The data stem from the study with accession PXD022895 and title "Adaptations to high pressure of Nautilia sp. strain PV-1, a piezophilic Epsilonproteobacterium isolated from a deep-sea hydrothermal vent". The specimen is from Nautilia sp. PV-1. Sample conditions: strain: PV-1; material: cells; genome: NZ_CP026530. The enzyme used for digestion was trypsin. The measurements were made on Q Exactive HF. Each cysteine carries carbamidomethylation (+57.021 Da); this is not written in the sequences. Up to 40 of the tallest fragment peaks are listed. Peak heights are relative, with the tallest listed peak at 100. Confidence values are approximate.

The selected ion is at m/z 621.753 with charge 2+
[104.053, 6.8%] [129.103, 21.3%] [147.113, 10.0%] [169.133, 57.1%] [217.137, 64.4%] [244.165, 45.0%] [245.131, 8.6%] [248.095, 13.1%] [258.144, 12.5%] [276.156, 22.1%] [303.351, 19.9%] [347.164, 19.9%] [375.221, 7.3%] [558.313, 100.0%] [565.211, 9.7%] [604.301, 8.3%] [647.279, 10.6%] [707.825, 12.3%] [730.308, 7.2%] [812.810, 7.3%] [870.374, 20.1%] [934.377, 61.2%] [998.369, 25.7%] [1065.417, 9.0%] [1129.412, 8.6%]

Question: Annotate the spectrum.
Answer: 147.11 = y1 +K; 244.17 = y2 +P; 647.28 = y5 +CNE; 998.37 = y8 +GM[Oxidation]M[Oxidation]; 1129.41 = y9 +M; 565.21 = y9 2+; 245.13 = b2 +IM; 129.10 = y1-H2O; 934.38 = y8-CH4SO; 1065.42 = y9-CH4SO; 217.14 = a2; 104.05 = immonium M

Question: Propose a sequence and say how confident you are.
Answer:
1. IMGM[Oxidation]M[Oxidation]CNEPK 99%

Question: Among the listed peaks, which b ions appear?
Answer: b2.

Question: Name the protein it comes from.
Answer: Chaperone protein DnaK (dnaK, B9L8Z0, Nautilia profundicola), residues 72 to 81.

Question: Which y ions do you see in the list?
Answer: y1, y2, y5, y8 and y9.

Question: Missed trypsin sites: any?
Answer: No.